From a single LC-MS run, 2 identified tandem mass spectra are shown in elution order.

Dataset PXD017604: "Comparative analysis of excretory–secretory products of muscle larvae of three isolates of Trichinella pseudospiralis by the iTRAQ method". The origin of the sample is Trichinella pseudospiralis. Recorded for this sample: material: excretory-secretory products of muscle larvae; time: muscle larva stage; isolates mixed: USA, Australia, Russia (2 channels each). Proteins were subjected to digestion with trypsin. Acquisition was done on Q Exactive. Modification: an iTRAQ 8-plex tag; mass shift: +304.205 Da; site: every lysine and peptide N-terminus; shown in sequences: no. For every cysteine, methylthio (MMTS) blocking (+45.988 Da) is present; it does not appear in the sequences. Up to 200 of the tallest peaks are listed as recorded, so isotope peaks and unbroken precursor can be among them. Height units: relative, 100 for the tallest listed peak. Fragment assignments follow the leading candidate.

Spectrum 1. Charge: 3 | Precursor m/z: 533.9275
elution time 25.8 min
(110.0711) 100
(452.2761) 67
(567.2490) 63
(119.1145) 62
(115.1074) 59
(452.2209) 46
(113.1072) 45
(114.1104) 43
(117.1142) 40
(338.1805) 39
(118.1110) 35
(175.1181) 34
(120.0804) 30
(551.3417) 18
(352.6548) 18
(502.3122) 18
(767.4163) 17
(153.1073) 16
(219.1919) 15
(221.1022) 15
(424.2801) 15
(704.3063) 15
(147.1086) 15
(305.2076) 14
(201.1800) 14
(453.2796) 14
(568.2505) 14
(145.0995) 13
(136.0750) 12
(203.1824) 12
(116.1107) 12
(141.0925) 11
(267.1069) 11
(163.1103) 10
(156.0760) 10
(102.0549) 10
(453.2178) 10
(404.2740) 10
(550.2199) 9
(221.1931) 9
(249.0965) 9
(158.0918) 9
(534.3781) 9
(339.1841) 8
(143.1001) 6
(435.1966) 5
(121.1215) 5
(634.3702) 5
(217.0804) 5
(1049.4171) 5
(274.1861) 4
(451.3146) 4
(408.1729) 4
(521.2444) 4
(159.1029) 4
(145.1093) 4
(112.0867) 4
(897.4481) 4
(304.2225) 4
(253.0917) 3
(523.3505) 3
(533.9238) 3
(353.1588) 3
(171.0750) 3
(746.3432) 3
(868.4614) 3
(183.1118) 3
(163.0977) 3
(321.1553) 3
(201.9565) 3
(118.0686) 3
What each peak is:
y1 175.1181
y2 338.1805
y3 452.2209
y4 567.2490
y5 704.3063
y5^2+ 352.6548
y8 1049.4171
b1 452.2761
b2 551.3417
b4 767.4163
y1-NH3 158.0918
y2-NH3 321.1553
y3-NH3 435.1966
y4-NH3 550.2199
y6-H2O^2+ 408.1729
b3-H2O 634.3702
a1 424.2801
a2 523.3505
precursor^3+ 533.9238
int. TD 217.0804
int. EH-H2O 249.0965
int. HN(deam) 253.0917
int. EH 267.1069
imm E 102.0549
imm H 110.0711
imm R-NH3 112.0867
imm Y 136.0750
intact tag 305.2076
reporter 113.1072
reporter 114.1104
reporter 115.1074
reporter 116.1107
reporter 117.1142
reporter 118.1110
reporter 119.1145
reporter 121.1215
y2 M+1 339.1841
y5^2+ M+1 353.1588
b1 M+1 453.2796
y4 M+1 568.2505
First choice: FVTDEHN(deam)NYR
Est. probability: 0.95
Error: -1.6 ppm
Share of listed intensity explained: 77%
Species: Trichinella pseudospiralis

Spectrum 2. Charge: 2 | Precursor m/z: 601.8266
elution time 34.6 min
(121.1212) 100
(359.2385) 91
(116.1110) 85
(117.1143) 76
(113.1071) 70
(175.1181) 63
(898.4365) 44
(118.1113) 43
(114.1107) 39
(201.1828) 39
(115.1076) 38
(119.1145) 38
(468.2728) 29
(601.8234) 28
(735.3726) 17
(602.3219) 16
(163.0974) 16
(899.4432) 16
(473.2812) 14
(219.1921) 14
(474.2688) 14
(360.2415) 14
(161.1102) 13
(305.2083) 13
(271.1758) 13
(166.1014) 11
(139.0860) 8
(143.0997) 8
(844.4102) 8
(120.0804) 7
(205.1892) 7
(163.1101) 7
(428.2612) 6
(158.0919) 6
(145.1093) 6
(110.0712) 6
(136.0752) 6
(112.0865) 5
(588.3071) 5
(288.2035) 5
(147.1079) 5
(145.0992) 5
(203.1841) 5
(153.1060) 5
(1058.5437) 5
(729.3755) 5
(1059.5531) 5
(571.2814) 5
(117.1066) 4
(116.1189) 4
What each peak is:
y1 175.1181
y2 288.2035
y3 359.2385
y4 474.2688
y5 588.3071
y6 735.3726
b1 468.2728
b3 729.3755
b4 844.4102
y1-NH3 158.0919
y2-NH3 271.1758
y5-NH3 571.2814
precursor^2+ 601.8234
imm R-NH3 112.0865
imm Y 136.0752
reporter 113.1071
reporter 114.1107
reporter 115.1076
reporter 116.1110
reporter 116.1189
reporter 117.1066
reporter 117.1143
reporter 118.1113
reporter 119.1145
reporter 121.1212
y3 M+1 360.2415
precursor^2+ M+1 602.3219
First choice: YFNN(deam)AIR
Est. probability: 0.95
Error: -1.0 ppm
Share of listed intensity explained: 76%